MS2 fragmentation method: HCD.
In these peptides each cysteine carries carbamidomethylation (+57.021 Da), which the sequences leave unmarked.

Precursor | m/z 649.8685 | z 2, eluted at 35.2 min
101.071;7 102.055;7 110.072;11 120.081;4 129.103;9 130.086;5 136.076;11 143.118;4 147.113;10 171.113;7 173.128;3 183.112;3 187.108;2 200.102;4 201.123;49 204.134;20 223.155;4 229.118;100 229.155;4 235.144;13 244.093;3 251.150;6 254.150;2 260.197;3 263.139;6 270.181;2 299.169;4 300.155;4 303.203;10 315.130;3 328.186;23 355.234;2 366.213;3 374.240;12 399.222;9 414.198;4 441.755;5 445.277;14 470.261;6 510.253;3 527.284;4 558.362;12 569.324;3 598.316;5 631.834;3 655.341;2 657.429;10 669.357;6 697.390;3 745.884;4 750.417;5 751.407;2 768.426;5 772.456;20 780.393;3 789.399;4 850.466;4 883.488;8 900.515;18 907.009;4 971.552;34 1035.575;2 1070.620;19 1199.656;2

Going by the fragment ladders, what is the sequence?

With a charge of 2+, the precursor at m/z 649.8685 amounts to 1297.722 Da as a neutral molecule.

With water plus a proton (19.018) as the starting point, the y ladder from the C-terminus reads:
y1 147.113: +128.095 = K
y2 204.134: +57.021 = G
y3 303.203: +99.069 = V
y4 374.240: +71.037 = A
y5 445.277: +71.037 = A
y6 558.362: +113.085 = L/I
y7 657.429: +99.067 = V
y8 772.456: +115.027 = D
y9 900.515: +128.059 = Q
y10 971.552: +71.037 = A
y11 1070.620: +99.068 = V
y12 1199.656: +129.036 = E
Gap between the last y ion and the whole peptide (MH+): 99.07 = V

Reading from the N-terminal end, the b series starts at a proton (1.007):
b2 229.118: +228.111 = a gap consistent with D + L/I, or E + V, or M + P
b3 328.186: +99.068 = V
b4 399.222: +71.036 = A
b5 527.284: +128.062 = Q

This spectrum was matched to VEVAQDVLAAVGK, which has a computed mass of 1297.724 Da. These steps cannot tell L from I.

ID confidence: 99%
Peaks accounted for:
- y1+, 147.113
- y2+, 204.134
- y3+, 303.203
- y4+, 374.240
- y5+, 445.277
- y6+, 558.362
- y7+, 657.429
- y8+, 772.456
- y9+, 900.515
- y10+, 971.552
- y11+, 1070.620
- y12+, 1199.656
- b2+, 229.118
- b3+, 328.186
- b4+, 399.222
- b5+, 527.284
- y1-H2O+, 129.103
- y1-NH3+, 130.086
- y2-NH3+, 187.108
- y9-NH3+, 883.488
- y9-H2O++, 441.755
- b5-NH3+, 510.253
- a2+, 201.123
- int. VA-CO, 143.118
- int. VA, 171.113
- int. AQ, 200.102
- int. QD, 244.093
- int. VAQ, 299.169
- int. EVA, 300.155
- int. AQD, 315.130
- int. VLAA, 355.234
- int. VAQD, 414.198
- Imm-Q, 101.071
- Imm-E, 102.055